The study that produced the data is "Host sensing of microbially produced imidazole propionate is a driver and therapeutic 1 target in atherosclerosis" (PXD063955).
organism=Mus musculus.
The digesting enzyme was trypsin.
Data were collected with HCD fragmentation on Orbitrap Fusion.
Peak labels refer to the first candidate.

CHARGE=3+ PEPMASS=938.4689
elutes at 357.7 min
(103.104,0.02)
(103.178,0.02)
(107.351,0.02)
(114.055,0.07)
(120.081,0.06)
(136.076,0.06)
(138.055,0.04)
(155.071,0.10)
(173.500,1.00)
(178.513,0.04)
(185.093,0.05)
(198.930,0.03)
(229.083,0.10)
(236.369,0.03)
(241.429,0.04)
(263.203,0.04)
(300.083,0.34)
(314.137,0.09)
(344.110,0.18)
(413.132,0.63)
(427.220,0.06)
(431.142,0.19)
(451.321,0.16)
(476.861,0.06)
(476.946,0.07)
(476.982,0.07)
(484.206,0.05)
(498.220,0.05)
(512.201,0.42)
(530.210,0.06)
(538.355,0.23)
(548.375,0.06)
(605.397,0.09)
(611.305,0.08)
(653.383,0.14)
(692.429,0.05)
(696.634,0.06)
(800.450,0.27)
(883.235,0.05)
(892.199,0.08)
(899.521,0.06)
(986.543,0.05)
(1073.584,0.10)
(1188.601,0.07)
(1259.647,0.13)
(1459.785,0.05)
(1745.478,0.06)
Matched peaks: y1 at 451.321; y2 at 538.355; y3 at 653.383; y4 at 800.450; y5 at 899.521; y6 at 986.543; y7 at 1073.584; y8 at 1188.601; y9 at 1259.647; b1 at 114.055; b2 at 229.083; b3 at 344.110; b4 at 431.142; b5 at 530.210; b4-H2O at 413.132; b5-H2O at 512.201; int. PS at 185.093; int. PSE at 314.137; int. PSEI at 427.220; int. PSPSE at 498.220; int. PSPSEI at 611.305; immonium F at 120.081
Likeliest peptide: (ac)-ADDSVLPSPSEITSLADSSVFDSK(tmtpro) [secure]
Molecular formula: C115[13C]7H194N26[15N]2O47
Theoretical neutral mass: 2812.3827 Da
Mass error: +0.8 ppm
Bond coverage: 14 of 23
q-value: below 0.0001
Taxon: Mus musculus